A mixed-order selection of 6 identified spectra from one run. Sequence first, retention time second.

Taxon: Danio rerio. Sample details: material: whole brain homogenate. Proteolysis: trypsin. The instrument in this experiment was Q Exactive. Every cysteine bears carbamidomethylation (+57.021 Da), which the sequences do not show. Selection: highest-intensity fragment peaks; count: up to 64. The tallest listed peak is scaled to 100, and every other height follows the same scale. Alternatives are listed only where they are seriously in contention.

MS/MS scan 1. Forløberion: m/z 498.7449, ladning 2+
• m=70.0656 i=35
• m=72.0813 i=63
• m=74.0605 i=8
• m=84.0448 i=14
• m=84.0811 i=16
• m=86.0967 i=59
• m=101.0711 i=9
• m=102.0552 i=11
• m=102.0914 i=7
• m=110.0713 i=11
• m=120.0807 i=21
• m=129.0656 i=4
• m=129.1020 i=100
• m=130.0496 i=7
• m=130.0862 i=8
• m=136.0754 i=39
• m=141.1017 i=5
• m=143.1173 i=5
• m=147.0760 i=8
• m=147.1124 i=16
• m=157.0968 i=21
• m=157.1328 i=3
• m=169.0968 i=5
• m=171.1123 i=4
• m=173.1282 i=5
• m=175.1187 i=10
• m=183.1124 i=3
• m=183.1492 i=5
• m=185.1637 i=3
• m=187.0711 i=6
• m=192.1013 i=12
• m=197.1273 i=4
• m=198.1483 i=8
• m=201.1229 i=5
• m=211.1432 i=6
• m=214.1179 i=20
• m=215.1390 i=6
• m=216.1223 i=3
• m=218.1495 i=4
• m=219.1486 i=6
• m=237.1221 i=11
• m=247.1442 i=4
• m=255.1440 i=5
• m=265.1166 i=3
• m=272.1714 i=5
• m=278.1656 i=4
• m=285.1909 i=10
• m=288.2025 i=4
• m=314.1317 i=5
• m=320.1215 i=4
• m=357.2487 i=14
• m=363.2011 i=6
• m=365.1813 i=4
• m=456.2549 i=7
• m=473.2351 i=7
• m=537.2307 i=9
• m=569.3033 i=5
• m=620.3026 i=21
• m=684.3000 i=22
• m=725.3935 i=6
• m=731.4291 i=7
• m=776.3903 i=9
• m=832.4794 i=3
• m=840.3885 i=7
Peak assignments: y1 +K at 147.1124, y2 +A at 218.1495, y3 +M[Oxidation] at 365.1813, y5 +GD at 537.2307, y6 +F at 684.3000, y8 +GV at 840.3885, b2 +GV at 157.0968, b3 +G at 214.1179, y1-NH3 at 130.0862, y2-NH3 at 201.1229, y5-CH4SO at 473.2351, y6-CH4SO at 620.3026, y8-CH4SO at 776.3903, a2 at 129.1020, int(FGD) at 320.1215, Imm-V at 72.0813, Imm-K-NH3 at 84.0811, Imm-F at 120.0807
Suggested sequence: GVGVFGDM[Oxidation]AK
Estimated probability: 99%
Other contenders: -
Recorded at 113.3 min

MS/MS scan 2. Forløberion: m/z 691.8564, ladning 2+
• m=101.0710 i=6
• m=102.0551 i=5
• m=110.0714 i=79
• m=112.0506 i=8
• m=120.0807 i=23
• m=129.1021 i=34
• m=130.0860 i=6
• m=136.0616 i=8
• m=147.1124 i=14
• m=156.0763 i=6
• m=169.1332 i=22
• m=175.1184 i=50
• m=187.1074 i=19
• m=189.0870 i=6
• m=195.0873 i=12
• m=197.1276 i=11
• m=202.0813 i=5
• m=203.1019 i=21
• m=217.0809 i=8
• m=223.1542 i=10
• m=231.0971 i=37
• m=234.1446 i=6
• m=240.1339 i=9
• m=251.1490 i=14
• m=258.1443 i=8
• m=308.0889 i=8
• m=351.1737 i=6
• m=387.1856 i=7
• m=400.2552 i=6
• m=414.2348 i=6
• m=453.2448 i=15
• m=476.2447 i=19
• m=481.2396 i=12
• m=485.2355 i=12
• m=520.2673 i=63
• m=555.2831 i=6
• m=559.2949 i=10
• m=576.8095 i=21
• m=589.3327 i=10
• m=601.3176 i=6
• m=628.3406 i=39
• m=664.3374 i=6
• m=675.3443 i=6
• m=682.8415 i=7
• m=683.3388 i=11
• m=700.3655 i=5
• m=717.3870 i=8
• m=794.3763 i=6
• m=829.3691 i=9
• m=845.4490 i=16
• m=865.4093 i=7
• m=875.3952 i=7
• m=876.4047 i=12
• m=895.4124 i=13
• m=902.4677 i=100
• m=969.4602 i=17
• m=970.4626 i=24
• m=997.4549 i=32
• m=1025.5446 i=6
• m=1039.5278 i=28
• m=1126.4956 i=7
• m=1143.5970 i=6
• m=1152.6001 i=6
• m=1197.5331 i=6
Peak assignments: y1 +R at 175.1184, y4 +SVD at 476.2447, y5 +I at 589.3327, y6 +Q at 717.3870, y7 +Q at 845.4490, y8 +G at 902.4677, y9 +H at 1039.5278, y9^2+ at 520.2673, y10 +L at 1152.6001, y10^2+ at 576.8095, b2 +TE at 231.0971, b4 +LH at 481.2396, b7 +GQQ at 794.3763, y6-NH3 at 700.3655, a2 at 203.1019, a4 at 453.2448, precursor-H2O^2+ at 682.8415, precursor-NH3^2+ at 683.3388, int(SV) at 187.1074, int(HG) at 195.0873, int(LH-CO) at 223.1542, int(LH) at 251.1490, Imm-Q at 101.0710, Imm-E at 102.0551, Imm-H at 110.0714
Suggested sequence: TELHGQQISVDR
Estimated probability: 99%
Other contenders: -
Recorded at 98.9 min

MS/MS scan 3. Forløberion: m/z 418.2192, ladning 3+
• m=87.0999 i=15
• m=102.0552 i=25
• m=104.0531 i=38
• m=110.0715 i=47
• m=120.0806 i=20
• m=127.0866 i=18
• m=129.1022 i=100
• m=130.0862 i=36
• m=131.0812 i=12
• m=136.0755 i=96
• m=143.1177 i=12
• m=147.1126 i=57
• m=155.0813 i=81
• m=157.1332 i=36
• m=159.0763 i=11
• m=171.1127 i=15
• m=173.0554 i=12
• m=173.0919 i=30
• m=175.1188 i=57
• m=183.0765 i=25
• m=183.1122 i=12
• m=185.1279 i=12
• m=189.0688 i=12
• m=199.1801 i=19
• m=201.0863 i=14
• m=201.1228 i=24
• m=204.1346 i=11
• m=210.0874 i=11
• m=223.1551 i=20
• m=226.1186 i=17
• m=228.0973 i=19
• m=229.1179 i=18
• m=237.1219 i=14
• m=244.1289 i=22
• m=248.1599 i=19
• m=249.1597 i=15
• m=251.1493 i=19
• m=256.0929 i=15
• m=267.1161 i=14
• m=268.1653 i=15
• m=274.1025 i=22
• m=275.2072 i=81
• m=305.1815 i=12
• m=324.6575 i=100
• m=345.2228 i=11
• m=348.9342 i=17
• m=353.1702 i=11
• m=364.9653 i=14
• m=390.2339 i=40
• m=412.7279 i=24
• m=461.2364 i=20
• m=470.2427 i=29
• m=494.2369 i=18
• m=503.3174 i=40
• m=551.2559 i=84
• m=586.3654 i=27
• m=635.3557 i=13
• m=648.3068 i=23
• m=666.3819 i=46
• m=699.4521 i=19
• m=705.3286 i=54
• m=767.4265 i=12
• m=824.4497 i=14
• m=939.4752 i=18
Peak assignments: y1 +K at 147.1126, y2 +K at 275.2072, y3 +D at 390.2339, y4 +I at 503.3174, y5 +Y at 666.3819, y6 +T at 767.4265, y7 +G at 824.4497, y7^2+ at 412.7279, y8 +D at 939.4752, y8^2+ at 470.2427, b2 +EA at 201.0863, y1-H2O at 129.1022, y1-NH3 at 130.0862, y8-H2O^2+ at 461.2364, b2-H2O at 183.0765, a1 at 102.0552, a2 at 173.0919, int(DGT-H2O) at 256.0929, int(DGT) at 274.1025, Imm-Y at 136.0755
Suggested sequence: EAIDGTYIDKK
Estimated probability: 99%
Other contenders: -
Recorded at 101.8 min

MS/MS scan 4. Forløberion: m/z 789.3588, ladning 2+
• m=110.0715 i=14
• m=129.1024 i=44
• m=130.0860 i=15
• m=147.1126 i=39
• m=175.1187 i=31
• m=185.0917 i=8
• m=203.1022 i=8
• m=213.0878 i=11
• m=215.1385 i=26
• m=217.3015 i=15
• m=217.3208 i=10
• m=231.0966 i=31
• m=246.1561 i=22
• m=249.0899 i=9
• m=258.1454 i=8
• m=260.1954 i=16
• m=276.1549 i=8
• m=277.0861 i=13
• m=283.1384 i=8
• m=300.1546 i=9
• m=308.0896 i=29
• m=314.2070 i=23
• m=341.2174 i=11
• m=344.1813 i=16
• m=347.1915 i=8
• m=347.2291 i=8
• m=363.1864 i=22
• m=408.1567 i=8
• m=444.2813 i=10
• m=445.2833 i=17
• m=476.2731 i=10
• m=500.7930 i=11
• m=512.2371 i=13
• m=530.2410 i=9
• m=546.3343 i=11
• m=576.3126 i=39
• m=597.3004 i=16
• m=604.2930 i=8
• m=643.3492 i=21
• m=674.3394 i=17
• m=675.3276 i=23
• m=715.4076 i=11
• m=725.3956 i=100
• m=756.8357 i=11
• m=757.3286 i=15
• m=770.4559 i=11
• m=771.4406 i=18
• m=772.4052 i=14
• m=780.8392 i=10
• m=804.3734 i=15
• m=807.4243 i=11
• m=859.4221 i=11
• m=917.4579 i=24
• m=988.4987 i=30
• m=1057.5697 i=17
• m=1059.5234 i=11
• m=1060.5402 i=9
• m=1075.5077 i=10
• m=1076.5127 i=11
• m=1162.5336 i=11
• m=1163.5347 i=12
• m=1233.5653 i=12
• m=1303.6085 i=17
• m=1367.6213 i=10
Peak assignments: y1 +K at 147.1126, y2 +E at 276.1549, y3 +A at 347.1915, y5 +QE at 604.2930, y6 +A at 675.3276, y7 +E at 804.3734, y8 +L at 917.4579, y9 +A at 988.4987, y10 +A at 1059.5234, b2 +M[Oxidation]E at 277.0861, y1-H2O at 129.1024, y1-NH3 at 130.0860, y2-H2O at 258.1454, b2-CH4SO at 213.0878, a2 at 249.0899, precursor-NH3^2+ at 780.8392
Suggested sequence: M[Oxidation]ENQAALEAQEAEK
Estimated probability: 99%
Other contenders: -
Recorded at 102.8 min

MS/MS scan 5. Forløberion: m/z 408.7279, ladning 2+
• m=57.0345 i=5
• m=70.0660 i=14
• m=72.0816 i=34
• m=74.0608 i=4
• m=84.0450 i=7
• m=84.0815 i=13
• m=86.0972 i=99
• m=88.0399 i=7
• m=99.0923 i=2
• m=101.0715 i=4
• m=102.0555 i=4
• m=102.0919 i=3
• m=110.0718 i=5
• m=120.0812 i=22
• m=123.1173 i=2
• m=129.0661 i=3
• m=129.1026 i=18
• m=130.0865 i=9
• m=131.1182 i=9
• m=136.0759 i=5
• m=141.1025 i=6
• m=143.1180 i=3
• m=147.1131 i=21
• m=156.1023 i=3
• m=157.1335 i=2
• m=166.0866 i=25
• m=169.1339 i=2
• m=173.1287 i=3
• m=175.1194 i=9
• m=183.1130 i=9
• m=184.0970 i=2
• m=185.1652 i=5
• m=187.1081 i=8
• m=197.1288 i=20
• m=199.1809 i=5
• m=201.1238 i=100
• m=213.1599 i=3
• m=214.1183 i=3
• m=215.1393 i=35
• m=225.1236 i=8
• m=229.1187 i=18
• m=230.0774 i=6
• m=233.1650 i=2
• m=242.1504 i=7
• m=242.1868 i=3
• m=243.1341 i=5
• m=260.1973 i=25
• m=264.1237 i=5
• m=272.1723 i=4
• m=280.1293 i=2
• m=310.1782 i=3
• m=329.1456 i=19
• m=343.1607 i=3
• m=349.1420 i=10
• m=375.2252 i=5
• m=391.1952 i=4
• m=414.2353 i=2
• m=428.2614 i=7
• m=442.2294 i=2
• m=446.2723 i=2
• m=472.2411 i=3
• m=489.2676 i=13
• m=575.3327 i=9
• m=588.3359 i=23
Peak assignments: y1 +K at 147.1131, y2 +L at 260.1973, y3 +D at 375.2252, y4 +N at 489.2676, y5 +V at 588.3359, b2 +DL at 229.1187, b4 +VN at 442.2294, y1-H2O at 129.1026, y1-NH3 at 130.0865, y2-H2O at 242.1868, y4-NH3 at 472.2411, b3-H2O at 310.1782, a1 at 88.0399, a2 at 201.1238, a4 at 414.2353, int(LV-CO) at 185.1652, int(LV) at 213.1599, int(VN) at 214.1183, int(ND) at 230.0774, int(VND) at 329.1456, int(NDL) at 343.1607, Imm-V at 72.0816, Imm-K-NH3 at 84.0815, Imm-L/I at 86.0972
Suggested sequence: DLVNDLK
Estimated probability: 98%
Other contenders: -
Recorded at 131.1 min

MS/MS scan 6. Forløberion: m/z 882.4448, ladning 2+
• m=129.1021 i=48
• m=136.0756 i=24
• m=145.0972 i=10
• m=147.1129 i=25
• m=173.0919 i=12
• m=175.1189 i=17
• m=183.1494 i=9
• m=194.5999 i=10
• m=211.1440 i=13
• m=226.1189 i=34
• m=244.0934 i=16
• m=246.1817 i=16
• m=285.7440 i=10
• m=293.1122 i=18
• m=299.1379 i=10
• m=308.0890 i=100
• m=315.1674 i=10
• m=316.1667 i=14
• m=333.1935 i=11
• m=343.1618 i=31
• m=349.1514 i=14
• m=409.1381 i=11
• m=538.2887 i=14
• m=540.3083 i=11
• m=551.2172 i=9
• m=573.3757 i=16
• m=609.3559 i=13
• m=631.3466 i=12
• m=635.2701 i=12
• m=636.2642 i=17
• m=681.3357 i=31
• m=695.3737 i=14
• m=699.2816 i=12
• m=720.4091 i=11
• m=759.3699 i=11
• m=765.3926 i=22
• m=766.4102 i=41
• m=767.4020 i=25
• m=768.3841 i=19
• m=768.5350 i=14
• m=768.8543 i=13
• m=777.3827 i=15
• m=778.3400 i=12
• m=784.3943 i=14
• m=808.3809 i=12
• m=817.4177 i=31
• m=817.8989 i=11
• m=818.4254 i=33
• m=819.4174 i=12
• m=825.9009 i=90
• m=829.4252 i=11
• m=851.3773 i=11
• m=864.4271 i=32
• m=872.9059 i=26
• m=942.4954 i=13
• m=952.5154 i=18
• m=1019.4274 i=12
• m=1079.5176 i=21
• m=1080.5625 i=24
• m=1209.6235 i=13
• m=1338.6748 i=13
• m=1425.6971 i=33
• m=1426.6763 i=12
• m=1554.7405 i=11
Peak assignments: y1 +K at 147.1129, y5 at 573.3757, y8 +SYE at 952.5154, y10 +GA at 1080.5625, y11 +E at 1209.6235, y12 +E at 1338.6748, y13 +S at 1425.6971, y14^2+ +Q at 777.3827, y15^2+ +P at 825.9009, b2 +IP at 211.1440, y1-H2O at 129.1021, y14-H2O^2+ at 768.3841, y14-NH3^2+ at 768.8543, a2 at 183.1494, Imm-Y at 136.0756
Suggested sequence: IPQSEEGASYEGIQKK
Estimated probability: 99%
Other contenders: -
Recorded at 101.8 min